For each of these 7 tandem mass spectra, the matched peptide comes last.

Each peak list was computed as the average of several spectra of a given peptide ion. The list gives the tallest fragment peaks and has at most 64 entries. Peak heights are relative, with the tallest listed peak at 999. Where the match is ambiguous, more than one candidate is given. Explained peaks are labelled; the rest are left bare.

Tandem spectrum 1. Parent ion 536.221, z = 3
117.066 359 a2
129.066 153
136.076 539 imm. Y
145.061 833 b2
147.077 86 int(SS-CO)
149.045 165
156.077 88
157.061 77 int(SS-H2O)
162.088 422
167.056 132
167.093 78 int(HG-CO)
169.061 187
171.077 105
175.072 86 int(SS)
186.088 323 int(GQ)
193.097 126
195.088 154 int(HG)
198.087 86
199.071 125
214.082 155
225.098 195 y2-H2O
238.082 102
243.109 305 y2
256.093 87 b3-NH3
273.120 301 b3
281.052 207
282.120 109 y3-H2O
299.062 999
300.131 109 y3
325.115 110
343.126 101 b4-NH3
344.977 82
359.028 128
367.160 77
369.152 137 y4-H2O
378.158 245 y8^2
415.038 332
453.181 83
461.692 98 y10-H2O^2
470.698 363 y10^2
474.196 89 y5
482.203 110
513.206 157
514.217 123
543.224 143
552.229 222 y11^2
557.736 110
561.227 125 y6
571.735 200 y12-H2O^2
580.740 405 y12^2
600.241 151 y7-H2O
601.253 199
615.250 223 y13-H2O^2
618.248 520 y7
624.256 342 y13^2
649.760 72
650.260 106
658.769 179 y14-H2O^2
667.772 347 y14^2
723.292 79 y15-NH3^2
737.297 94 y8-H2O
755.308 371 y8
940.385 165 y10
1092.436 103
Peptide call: SGQSSGYGQHGSSSGHS [99%]
Calculated monoisotopic mass: 1605.6404 Da

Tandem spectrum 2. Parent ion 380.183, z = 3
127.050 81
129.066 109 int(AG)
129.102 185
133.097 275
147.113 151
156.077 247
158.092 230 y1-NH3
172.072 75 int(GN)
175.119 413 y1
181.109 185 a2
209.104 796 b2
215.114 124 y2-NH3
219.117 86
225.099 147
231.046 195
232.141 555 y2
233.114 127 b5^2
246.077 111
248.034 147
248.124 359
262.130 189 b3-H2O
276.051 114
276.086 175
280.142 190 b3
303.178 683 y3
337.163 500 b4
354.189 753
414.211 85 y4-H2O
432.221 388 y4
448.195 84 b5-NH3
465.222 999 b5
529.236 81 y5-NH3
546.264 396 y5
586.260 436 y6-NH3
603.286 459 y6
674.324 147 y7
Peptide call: HAAGQAGNEAGR [99%]
Calculated monoisotopic mass: 1137.5275 Da

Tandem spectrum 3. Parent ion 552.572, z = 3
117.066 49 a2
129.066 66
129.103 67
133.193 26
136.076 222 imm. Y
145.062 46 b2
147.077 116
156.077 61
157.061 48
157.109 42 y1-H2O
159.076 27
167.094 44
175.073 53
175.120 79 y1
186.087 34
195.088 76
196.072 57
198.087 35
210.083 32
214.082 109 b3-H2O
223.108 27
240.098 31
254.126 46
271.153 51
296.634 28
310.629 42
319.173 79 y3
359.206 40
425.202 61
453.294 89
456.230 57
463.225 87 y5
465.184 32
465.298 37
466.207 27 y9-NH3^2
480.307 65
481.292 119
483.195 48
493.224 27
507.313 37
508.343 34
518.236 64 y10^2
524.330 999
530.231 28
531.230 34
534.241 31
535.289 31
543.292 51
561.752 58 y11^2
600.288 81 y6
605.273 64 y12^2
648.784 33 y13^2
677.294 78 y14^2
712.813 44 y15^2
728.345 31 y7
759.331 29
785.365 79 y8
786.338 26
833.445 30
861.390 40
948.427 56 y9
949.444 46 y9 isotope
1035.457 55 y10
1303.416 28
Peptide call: GSSAGSSSSYGQHGSGSR [99%]
Calculated monoisotopic mass: 1654.6932 Da

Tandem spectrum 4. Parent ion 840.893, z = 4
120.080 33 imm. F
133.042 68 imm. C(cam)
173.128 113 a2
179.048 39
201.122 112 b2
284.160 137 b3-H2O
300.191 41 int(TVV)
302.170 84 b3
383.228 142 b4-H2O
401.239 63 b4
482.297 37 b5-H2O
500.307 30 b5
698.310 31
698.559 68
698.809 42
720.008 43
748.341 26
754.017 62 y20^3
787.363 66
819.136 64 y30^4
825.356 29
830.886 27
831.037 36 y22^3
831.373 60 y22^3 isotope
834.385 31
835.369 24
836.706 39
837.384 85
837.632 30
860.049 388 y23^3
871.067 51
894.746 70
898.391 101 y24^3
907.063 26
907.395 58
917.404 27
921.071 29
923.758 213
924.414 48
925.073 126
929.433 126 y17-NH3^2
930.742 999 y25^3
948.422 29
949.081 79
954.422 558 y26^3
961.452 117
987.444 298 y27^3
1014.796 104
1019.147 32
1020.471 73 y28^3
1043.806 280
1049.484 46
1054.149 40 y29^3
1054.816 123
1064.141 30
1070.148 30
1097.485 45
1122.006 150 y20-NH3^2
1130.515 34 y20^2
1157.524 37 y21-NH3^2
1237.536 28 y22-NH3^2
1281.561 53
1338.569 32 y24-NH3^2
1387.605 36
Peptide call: SITVVAPDSC(+57.02)APC(+57.02)QPRSSSFSC(+57.02)GSSRSVRFA [90%]
Calculated monoisotopic mass: 3359.5445 Da

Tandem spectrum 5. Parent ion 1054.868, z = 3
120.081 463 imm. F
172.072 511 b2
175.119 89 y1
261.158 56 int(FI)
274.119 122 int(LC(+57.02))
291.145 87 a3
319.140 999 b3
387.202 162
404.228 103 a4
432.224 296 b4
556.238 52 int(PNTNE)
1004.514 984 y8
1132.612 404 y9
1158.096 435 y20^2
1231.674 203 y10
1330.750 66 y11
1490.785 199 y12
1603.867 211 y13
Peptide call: GNFIISTDPNTNEGVLC(+57.02)VVKPLNYEVNR [90%]
Calculated monoisotopic mass: 3161.5815 Da

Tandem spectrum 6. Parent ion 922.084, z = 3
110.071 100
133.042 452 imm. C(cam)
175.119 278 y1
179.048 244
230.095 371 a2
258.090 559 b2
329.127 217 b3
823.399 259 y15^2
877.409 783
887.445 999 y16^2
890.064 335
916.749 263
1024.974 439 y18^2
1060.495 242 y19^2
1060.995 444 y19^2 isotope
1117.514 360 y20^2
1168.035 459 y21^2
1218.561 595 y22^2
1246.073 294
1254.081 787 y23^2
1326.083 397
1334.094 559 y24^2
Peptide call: PC(+57.02)ATTNAC(+57.02)DKSTGPC(+57.02)ISNPC(+57.02)GLRAR [90%]
Calculated monoisotopic mass: 2763.2309 Da

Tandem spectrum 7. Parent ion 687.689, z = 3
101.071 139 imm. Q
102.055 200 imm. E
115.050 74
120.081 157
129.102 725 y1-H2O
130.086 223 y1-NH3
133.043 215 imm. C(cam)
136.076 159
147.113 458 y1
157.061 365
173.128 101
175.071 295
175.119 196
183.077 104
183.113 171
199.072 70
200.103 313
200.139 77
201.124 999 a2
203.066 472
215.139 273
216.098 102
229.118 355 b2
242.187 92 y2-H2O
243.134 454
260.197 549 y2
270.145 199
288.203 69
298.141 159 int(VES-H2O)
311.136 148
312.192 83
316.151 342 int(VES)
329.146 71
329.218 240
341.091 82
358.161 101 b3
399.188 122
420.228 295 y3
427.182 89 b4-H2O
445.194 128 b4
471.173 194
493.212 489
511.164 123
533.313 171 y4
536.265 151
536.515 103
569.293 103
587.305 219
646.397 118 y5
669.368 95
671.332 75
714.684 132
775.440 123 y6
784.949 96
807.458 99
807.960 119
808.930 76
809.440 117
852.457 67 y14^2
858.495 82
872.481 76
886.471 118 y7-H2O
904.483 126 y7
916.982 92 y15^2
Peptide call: DLESQVESLREELIC(+57.02)LK [99%]
Calculated monoisotopic mass: 2060.0460 Da

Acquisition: The sample analysed here came from Homo sapiens. Frag. method: HCD.